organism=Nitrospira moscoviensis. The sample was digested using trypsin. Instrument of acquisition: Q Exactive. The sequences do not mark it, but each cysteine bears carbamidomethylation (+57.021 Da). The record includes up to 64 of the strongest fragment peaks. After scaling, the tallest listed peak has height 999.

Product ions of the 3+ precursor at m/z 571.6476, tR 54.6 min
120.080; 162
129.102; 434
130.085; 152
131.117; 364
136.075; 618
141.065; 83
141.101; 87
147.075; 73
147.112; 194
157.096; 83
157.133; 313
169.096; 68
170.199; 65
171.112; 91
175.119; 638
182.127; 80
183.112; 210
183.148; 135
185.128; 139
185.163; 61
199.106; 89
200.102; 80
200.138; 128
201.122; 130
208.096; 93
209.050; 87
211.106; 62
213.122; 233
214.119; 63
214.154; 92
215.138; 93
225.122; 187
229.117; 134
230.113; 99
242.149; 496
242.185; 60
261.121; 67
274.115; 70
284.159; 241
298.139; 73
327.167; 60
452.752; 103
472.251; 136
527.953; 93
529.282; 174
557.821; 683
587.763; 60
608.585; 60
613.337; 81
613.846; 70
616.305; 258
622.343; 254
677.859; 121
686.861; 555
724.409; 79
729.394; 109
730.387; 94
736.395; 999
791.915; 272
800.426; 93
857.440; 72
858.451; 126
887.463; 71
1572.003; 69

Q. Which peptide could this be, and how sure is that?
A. IQVEEPIYIRPAER
How sure: 99%

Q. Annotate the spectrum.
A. immonium Y (136.075), int PA-CO (141.101), int PA (169.096), y1 (175.119), int VE-CO (201.122), int VE-H2O (211.106), a2 (214.154), b2-NH3 (225.122), int VE (229.117), b2 (242.149), int PAE (298.139), y7^2 (452.752), y4 (472.251), y9^2 (557.821), y10-H2O^2 (613.337), y10^2 (622.343), y11-H2O^2 (677.859), y11^2 (686.861), y6-NH3 (724.409), y12^2 (736.395), y13-NH3^2 (791.915), y13^2 (800.426), y7-NH3 (887.463)

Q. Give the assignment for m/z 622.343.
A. The annotation at m/z 622.343 is y10^2, which stands for the last 10 residues (EPIYIRPAER), charge 2+.

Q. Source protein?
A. Putative Nitrite oxidoreductase, beta subunit (NITMOv2_4027, A0A0K2GHK9), residues 412 to 425 (not unique: other genes encoding it, 3).

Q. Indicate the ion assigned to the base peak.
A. The m/z 736.395 peak is y12^2, meaning the last 12 residues (VEEPIYIRPAER), charge 2+.

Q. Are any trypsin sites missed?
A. Zero missed sites.